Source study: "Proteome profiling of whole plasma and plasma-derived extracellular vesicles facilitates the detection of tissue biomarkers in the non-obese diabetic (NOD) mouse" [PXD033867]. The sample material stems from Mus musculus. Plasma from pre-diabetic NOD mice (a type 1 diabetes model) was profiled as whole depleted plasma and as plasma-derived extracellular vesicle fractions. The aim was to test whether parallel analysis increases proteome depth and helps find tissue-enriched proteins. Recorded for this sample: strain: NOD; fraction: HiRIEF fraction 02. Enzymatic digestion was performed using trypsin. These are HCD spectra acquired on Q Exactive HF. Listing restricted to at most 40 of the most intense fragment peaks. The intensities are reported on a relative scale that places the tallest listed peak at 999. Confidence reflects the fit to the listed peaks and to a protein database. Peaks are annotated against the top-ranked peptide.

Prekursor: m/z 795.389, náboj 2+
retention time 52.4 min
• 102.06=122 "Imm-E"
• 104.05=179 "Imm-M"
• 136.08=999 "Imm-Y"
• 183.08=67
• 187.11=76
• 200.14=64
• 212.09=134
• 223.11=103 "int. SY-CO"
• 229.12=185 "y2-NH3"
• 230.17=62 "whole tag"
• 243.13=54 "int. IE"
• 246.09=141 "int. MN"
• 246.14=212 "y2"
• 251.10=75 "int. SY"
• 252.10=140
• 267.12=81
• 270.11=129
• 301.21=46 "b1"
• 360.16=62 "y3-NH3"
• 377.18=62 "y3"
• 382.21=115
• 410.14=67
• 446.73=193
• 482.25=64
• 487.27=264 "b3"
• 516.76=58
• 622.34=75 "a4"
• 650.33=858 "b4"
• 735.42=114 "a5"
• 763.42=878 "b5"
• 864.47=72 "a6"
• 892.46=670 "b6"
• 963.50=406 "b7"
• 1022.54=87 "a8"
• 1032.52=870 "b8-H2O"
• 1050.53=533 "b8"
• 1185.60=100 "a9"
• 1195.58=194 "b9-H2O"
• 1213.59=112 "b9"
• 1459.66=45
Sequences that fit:
- (tmt)-AGEYIEASYMNL (99%)
PTMs: a TMT 6/10/11-plex tag on the N-terminus
Calculated mass: 1588.7646 Da
Share of listed intensity explained: 86%
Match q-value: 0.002
Organism: Mus musculus
Order not fixed by the main ion series: G2-E3, N11-L12